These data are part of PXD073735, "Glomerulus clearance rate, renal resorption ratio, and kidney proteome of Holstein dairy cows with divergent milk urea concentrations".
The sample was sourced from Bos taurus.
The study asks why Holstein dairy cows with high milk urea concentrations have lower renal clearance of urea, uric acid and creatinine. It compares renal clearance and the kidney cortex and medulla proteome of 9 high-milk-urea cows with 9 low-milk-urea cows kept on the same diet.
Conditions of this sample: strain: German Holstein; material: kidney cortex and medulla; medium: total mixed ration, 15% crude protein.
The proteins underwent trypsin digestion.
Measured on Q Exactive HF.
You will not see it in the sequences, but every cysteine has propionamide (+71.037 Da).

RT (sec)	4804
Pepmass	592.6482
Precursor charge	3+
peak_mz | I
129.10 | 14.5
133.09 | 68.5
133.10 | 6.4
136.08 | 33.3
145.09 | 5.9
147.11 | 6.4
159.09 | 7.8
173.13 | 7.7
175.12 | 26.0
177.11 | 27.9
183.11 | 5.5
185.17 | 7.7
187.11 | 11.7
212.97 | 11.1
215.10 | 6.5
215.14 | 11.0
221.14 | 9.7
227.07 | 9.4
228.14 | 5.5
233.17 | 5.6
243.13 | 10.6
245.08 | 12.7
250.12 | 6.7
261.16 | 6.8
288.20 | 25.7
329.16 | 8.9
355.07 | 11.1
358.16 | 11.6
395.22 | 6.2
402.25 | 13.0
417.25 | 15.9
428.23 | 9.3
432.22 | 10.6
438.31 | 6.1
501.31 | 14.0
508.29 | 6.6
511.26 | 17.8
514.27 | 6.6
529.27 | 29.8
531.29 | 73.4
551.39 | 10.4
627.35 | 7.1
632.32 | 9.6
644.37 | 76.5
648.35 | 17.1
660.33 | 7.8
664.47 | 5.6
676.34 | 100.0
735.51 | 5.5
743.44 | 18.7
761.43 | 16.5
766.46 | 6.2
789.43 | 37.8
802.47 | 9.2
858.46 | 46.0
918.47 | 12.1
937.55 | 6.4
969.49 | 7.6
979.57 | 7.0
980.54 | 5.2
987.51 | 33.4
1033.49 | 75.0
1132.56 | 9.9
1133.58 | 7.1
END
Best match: RGDVTFLEDVLNEIR (prob. 99%)
Modified residues: none
Precursor mass error: +0.8 ppm
Share of listed intensity explained: 67%
Bond coverage: 12 of 14
Precursor neutral mass: 1774.923 Da
Order taken from the database: R1-D3
Peak annotations: 175.12 y1 +R, 288.20 y2 +I, 417.25 y3 +E, 531.29 y4 +N, 644.37 y5 +L, 743.44 y6 +V, 858.46 y7 +D, 987.51 y8 +E, 329.16 b3 +RGD, 428.23 b4 +V, 529.27 b5 +T, 676.34 b6 +F, 789.43 b7 +L, 395.22 b7(2+), 918.47 b8 +E, 1033.49 b9 +D, 1132.56 b10 +V, 514.27 y4-NH3, 627.35 y5-NH3, 969.49 y8-H2O, 511.26 b5-H2O, 648.35 a6, 761.43 a7, 187.11 int. DV-CO, 215.10 int. DV, 215.14 int. LE-CO, 227.07 int. ED-H2O, 228.14 int. LN, 243.13 int. LE, 245.08 int. ED, 358.16 int. LED